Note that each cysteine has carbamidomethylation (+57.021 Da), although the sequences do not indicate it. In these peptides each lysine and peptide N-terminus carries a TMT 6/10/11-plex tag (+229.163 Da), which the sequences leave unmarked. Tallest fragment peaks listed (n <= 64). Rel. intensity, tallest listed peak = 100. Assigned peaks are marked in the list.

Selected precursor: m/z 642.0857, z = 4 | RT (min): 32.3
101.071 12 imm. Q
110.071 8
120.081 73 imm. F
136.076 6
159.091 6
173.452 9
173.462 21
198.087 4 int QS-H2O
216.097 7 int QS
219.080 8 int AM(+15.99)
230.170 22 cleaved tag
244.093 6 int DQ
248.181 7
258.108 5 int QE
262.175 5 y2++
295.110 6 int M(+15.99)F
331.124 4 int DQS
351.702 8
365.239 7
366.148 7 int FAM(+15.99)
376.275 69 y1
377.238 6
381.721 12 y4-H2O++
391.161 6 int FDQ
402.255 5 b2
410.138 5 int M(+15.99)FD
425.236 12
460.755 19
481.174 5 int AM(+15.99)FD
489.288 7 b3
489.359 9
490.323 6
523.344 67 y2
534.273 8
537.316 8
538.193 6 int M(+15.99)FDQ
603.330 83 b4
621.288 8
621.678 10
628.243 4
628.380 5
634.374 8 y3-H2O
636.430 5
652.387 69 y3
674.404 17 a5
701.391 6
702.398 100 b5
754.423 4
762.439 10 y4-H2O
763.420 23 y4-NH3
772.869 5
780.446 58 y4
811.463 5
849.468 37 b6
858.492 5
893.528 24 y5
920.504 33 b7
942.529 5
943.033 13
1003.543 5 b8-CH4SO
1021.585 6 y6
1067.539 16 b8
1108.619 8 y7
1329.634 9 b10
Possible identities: {"ATSNVFAM(+15.99)FDQSQIQEFK": "99%"}
Mods: oxidation on M8 | Elemental formula: C109[13C]8H179N25[15N]2O35S | Error: +5.8 ppm | Cleavages seen: 15 of 17 | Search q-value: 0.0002 | Observed mass: 2564.314 Da | Residues whose order the peaks leave open: A1-T2, F9-D10

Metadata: Derived from Homo sapiens. Experimental condition: material: sperm from semen; clinical group: normal. The protease used was trypsin. Acquired on Orbitrap Fusion with HCD.